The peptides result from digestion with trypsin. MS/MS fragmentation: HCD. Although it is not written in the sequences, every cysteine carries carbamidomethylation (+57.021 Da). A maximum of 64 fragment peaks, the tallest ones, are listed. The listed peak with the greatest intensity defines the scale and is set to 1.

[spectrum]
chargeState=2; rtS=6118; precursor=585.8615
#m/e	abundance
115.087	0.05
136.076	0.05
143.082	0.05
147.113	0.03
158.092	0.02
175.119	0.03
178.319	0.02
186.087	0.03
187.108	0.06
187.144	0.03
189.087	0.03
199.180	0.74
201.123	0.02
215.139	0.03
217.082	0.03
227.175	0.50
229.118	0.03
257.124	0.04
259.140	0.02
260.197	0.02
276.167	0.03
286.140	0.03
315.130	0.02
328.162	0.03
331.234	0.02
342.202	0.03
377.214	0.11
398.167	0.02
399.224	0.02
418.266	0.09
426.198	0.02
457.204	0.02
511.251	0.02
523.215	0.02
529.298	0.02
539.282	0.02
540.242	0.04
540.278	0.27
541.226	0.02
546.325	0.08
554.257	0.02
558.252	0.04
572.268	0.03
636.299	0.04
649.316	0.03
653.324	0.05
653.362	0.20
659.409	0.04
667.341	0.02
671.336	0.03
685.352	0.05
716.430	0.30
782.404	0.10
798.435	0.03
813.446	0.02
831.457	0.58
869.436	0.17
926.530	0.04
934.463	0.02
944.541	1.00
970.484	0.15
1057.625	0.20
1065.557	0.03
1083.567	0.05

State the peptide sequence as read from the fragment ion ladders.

The precursor ion at m/z 585.8615 carries charge 2+, so its neutral mass is 1169.708 Da.

y series, C-terminal end first, starting from the mass of water plus a proton (19.018):
y1 147.113: +128.095 = K
y2 260.197: +113.084 = L/I
y3 331.234: +71.037 = A
y4 418.266: +87.032 = S
y5 546.325: +128.059 = Q
y6 659.409: +113.084 = L/I
y7 716.430: +57.021 = G
y8 831.457: +115.027 = D
y9 944.541: +113.084 = L/I
y10 1057.625: +113.084 = L/I
Last y ion to MH+: 113.09 = L/I

The matched sequence, ILLDGLQSALK, has a theoretical mass of 1169.702 Da. Note that the steps do not separate L from I.

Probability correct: 0.99
Peak identities:
ion	m/z
y1	147.113
a2	199.180
internal-LD-CO	201.123
b2	227.175
internal-LD	229.118
y2	260.197
internal-LDG	286.140
y3	331.234
internal-LLD	342.202
internal-LLDG	399.224
y4	418.266
y5-NH3	529.298
y5	546.325
y6	659.409
y7	716.430
y8-H2O	813.446
y8	831.457
y9-H2O	926.530
y9	944.541
y10	1057.625
Further peaks fit a co-eluting peptide: AANAETILTSELYTTR [z=3] - b2 143.082, y1 175.119, b3 257.124, y2 276.167, b4 328.162, y3 377.214, b5 457.204, y4 540.278, b6 558.252, y5 653.362, b7 671.336, y6 782.404, y7 869.436, y8 970.484, y9 1083.567